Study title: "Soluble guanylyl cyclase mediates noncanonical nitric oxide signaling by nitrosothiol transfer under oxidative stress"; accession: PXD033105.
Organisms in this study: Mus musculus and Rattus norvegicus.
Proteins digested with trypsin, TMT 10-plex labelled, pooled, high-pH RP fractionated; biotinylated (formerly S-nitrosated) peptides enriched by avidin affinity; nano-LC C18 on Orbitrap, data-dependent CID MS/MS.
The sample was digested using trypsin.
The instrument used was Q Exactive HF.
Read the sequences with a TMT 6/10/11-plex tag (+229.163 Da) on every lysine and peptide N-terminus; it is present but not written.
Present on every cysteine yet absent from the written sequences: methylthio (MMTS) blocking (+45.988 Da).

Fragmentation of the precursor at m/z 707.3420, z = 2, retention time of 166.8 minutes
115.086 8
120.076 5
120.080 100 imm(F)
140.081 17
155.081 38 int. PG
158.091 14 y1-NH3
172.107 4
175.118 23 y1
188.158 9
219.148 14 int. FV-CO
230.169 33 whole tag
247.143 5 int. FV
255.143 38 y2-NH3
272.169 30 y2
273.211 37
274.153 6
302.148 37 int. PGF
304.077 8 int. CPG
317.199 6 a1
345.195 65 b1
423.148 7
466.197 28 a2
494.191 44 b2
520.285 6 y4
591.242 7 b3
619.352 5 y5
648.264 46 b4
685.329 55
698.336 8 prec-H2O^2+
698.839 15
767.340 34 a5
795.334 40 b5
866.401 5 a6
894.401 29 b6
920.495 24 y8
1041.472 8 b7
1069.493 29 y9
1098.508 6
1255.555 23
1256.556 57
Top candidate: DCPGFVFTPR - almost certain
Intensity explained: 75% | Bonds covered: 9 of 9 | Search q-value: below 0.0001 | Measured neutral mass: 1412.669 Da | Order taken from the database: none